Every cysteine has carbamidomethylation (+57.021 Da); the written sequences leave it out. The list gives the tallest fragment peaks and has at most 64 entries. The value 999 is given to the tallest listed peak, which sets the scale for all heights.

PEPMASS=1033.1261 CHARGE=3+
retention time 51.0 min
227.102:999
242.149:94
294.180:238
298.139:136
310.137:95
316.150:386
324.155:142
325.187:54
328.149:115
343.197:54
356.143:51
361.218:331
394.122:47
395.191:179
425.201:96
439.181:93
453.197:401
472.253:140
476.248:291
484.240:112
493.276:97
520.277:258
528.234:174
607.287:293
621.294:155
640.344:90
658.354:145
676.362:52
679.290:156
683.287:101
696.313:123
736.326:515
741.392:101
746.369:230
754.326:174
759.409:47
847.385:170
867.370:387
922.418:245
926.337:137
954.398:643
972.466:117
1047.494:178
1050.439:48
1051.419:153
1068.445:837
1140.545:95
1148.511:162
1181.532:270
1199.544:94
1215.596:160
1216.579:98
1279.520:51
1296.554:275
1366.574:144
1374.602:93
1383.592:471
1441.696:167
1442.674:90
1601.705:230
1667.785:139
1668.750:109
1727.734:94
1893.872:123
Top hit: GLATFSVTGGSETYDDLSDLNSMEMDSVR
Assignment confidence: high, 99%
Close rivals: none
Chemical formula: C128H201N33O52S2 | Mass error: +0.8 ppm | Explained intensity: 49% | Precursor neutral mass: 3096.356 Da | Order taken from the database: G1-A3, F5-V7, T8-D16, S27-R29
Matched peaks:
ion	m/z
y3	361.22
y4	476.25
y5	607.29
y6	736.33
y7	867.37
y8	954.40
y9	1068.45
y10	1181.53
y11	1296.55
y12	1383.59
b3	242.15
b4	343.20
b7	676.36
b16	1601.71
y9-H2O	1050.44
y9-NH3	1051.42
y11-NH3	1279.52
y12-NH3	1366.57
y12-H2O++	683.29
b4-H2O	325.19
b5-H2O	472.25
b7-H2O	658.35
b8-H2O	759.41
int DLS-H2O	298.14
int DLS	316.15
int YDD	394.12

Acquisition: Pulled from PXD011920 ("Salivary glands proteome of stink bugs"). Salivary glands of four mature females per species dissected, sonicated in extraction buffer, centrifuged; reduced, alkylated, 2D Clean-Up Kit, in-solution trypsin digestion; nanoLC-ESI Q Exactive Plus, positive mode. The sample: material: salivary glands (mature females); extract: soluble protein, trypsin digest. Proteolysis was carried out with trypsin. Measured on Q Exactive Plus.